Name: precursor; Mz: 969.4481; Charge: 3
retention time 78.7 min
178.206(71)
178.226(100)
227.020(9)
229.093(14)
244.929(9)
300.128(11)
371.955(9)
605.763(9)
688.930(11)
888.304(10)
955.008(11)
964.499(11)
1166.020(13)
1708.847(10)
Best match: NNAYLAQSPQLYK(gg)QMC(cam)IC(cam)ADFEK, probability 50% or NNAYLAQSPQLYKQMC(cam)IC(cam)ADFEK(gg), probability 10% or anything else, probability 40%
Same sequence; the site is what is uncertain.
Annotated peaks, taking the likeliest candidate: b_2 at 229.093, b_3 at 300.128, y_18²⁺ at 1166.020

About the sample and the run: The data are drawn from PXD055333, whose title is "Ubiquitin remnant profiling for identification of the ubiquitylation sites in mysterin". The sample originates from Homo sapiens. The study maps ubiquitylation sites in the ubiquitin ligase mysterin by ubiquitin remnant (K-ε-GG) profiling. HEK293T cells transiently expressed FLAG-tagged wild-type mysterin or its RING finger, RZ finger, ATPase, or combined mutants, or an empty mock control, each in duplicate. Recorded for this sample: strain: HEK293T; material: cells; extract: K-ε-GG ubiquitin remnant peptide enrichment. Peptides were produced with trypsin as the protease. The measurements used Orbitrap Fusion Lumos as the mass spectrometer and HCD for fragmentation.